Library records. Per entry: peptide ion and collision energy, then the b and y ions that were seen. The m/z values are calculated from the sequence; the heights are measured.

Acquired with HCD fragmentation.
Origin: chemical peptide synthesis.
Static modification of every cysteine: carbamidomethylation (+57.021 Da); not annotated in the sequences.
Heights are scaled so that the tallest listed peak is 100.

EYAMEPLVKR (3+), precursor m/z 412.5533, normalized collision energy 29
175.119	15	y1
258.187	3	y4^2
293.113	1	b2
303.214	17	y2
306.713	71	y5^2
364.150	1	b3
371.235	6	y6^2
402.282	19	y3
436.755	17	y7^2
472.273	19	y8^2
515.366	15	y4
612.419	100	y5
741.462	27	y6
872.502	3	y7

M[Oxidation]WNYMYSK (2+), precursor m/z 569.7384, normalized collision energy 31
147.113	33	y1
234.145	64	y2
334.122	30	b2
397.208	73	y3
448.165	19	b3
528.249	40	y4
611.228	15	b4
691.312	49	y5
742.269	5	b5
805.355	100	y6
991.434	31	y7

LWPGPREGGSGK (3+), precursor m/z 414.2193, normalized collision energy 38
147.113	40	y1
204.134	34	y2
291.166	10	y3
300.171	18	b2
348.188	4	y4
394.206	16	y8^2
405.209	11	y5
422.717	26	y9^2
447.235	1	b8^2
471.244	100	y10^2
519.262	1	b10^2
534.252	7	y6
564.283	1	y11^2
690.353	3	y7
787.406	19	y8
844.427	51	y9
941.480	4	y10

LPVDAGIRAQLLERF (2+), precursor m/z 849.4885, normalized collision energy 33
166.086	2	y1
211.144	7	b2
310.213	2	b3
322.187	9	y2
425.239	3	b4
451.230	2	y3
496.277	2	b5
511.293	3	b10^2
553.298	2	b6
567.835	2	b11^2
601.854	2	y10^2
637.372	100	y11^2
694.886	6	y12^2
744.420	2	y13^2
766.949	14	b14^2
792.946	4	y14^2
805.457	3	y6
822.483	3	b8
876.494	6	y7
1021.579	2	b10
1134.663	3	b11
1247.747	3	b12
1376.790	5	b13

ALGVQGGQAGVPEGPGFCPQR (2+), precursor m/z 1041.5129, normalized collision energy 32
175.119	4	y1
185.128	8	b2
242.150	22	b3
303.178	1	y2
341.218	9	b4
400.230	16	y3
469.277	5	b5
526.298	2	b6
560.261	9	y4
572.764	2	y10^2
583.320	3	b7
707.329	2	y5
711.378	4	b8
782.416	3	b9
839.437	5	b10
861.404	7	y7
918.425	24	y8
938.505	4	b11
1047.468	3	y9
1144.520	100	y10
1243.589	4	y11
1300.610	18	y12
1371.647	13	y13
1499.706	2	y14
1556.727	4	y15
1613.749	10	y16
1741.807	3	y17